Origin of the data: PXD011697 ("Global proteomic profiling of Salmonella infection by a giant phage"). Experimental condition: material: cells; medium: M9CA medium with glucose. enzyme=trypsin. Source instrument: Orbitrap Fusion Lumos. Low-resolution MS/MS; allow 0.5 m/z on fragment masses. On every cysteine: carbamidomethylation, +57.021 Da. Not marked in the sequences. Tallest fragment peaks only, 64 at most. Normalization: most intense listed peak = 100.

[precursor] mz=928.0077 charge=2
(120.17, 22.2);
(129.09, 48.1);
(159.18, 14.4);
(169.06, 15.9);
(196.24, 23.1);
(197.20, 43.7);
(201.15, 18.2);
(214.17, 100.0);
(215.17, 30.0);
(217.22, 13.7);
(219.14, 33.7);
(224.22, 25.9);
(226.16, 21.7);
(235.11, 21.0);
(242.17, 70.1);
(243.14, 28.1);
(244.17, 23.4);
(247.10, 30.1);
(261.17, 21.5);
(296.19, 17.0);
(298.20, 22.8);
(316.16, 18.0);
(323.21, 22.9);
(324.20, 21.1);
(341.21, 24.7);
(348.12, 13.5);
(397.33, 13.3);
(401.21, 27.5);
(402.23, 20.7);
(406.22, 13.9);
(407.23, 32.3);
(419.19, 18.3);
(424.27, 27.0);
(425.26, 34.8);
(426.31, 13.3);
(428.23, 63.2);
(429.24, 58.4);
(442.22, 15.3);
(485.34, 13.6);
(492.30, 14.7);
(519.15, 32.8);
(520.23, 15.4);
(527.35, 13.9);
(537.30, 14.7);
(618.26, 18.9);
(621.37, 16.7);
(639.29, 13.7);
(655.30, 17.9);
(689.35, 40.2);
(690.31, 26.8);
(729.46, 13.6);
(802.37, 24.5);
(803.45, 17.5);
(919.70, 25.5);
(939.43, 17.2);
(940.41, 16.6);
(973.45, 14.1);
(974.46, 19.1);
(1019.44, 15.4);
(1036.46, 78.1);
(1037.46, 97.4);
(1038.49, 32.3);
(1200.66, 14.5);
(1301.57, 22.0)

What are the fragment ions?
y2 261.17
y4 419.19
y7 689.35
y9 939.43
y10 1036.46
y10²⁺ 519.15
b2 242.17
b3 341.21
b4 442.22
y1-H2O 129.09
y4-H2O 401.21
b2-H2O 224.22
b3-H2O 323.21
b4-H2O 424.27
b4-NH3 425.26
b5-H2O 537.30
b6-NH3 639.29
a2 214.17
a5 527.35
y8 or b7-NH3 802.37
b4-NH3 iso1 426.31

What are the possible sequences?
QIVTLTYPHIGNVGTNK - 99%

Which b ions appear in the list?
b2, b3 and b4.

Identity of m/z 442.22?
The ion b4 accounts for m/z 442.22: the first 4 residues (QIVT), charge 1+.

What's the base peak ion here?
The ion observed at m/z 214.17 is a2. It represents the first 2 residues (QI), charge 1+, minus CO.

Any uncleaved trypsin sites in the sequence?
No missed sites.